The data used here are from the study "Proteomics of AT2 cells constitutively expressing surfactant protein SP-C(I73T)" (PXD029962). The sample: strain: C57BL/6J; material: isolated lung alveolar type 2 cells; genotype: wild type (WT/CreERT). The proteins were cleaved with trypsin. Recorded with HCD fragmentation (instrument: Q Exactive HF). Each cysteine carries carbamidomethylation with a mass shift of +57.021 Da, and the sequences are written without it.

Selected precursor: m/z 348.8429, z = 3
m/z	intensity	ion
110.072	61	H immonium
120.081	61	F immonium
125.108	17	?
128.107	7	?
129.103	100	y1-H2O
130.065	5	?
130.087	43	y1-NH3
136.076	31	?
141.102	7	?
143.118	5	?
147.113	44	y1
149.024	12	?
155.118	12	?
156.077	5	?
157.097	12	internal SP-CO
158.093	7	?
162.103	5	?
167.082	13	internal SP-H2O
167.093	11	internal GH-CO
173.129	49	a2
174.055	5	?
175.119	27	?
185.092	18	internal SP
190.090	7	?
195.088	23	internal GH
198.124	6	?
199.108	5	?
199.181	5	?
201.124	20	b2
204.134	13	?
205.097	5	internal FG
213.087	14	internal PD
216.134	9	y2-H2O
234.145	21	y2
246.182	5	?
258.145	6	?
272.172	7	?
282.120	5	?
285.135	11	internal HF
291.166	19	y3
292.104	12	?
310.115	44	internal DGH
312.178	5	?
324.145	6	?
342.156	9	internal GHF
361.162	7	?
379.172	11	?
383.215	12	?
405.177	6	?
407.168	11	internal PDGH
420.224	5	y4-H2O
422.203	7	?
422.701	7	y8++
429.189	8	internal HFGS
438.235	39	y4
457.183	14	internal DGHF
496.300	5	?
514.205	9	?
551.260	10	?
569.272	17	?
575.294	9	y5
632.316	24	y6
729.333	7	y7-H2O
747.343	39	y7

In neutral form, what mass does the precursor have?
1043.507 Da; that is (m/z − 1.00728) times 3.

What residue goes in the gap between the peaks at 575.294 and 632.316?
A difference of 57.022 is observed; it matches glycine (G), residue mass 57.021.

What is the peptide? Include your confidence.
{"LSPDGHFGSK": "99%"}

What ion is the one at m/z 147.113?
For m/z 147.113, the assignment is y1: the last residue (K), charge 1+.